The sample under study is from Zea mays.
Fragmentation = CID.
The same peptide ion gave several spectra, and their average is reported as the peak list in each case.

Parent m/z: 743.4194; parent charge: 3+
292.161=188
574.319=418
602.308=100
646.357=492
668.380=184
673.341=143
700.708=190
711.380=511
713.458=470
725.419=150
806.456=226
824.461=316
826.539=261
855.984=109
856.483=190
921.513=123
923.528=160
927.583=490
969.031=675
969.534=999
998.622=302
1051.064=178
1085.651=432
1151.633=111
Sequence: KYPEVYLALDLVLHGVGSVR
How sure: 99%
Next best: none found
Mods: none
Monoisotopic mass: 2227.2365 Da
Residues whose order the peaks leave open: P3-E4, Y6-L7, A8-L9, D10-L11, G15-R20
Peak annotations: y18^2+ isotope at 969.534 | y18^2+ at 969.031 | y7 at 711.380 | y18^3+ at 646.357 | y6 at 574.319 | y8 at 824.461 | y15^2+ at 806.456 | y16^2+ isotope at 856.483 | y19^3+ at 700.708 | b2 at 292.161 | y13^2+ at 668.380 | y9 at 923.528 | internal PEVYLA at 673.341 | y11 at 1151.633 | y16^2+ at 855.984 | internal PEVYL at 602.308